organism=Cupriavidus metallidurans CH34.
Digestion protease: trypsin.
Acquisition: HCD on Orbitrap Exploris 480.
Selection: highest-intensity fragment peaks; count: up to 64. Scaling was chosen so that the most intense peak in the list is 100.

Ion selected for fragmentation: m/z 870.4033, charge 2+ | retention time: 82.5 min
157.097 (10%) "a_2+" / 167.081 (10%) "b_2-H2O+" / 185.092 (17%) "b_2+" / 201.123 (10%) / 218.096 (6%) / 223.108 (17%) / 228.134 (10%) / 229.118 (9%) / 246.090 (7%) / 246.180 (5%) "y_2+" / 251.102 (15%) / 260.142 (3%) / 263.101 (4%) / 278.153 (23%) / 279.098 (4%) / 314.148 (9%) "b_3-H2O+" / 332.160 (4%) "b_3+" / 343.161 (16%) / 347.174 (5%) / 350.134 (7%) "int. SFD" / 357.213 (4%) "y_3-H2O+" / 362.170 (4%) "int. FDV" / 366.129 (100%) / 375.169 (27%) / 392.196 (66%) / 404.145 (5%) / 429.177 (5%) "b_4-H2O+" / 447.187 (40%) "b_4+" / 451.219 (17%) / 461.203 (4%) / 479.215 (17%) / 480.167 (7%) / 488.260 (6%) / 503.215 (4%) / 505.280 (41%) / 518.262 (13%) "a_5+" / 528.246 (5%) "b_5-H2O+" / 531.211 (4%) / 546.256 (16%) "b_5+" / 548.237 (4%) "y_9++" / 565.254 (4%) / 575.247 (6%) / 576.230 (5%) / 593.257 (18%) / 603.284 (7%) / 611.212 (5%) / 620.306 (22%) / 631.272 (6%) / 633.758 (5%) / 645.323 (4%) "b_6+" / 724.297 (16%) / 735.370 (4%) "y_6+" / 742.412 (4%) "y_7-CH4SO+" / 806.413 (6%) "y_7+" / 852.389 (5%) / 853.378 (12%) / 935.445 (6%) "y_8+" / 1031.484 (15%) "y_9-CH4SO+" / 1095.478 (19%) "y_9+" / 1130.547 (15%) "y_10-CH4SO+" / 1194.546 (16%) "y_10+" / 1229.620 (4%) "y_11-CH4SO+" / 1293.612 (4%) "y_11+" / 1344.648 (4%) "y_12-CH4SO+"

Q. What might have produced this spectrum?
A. PSFDVVC[+57.0215]EANM[+15.9949]VEVK
Confidence in the match: 99%
Could also be: none in contention

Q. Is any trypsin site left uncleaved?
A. Zero missed sites.

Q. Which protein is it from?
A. Nucleotide-binding protein Rmet_2899 (Rmet_2899, Q1LJA4), residues 2 to 16.

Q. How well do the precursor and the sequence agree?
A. Error in ppm: +0.8 (calculated m/z 870.4026).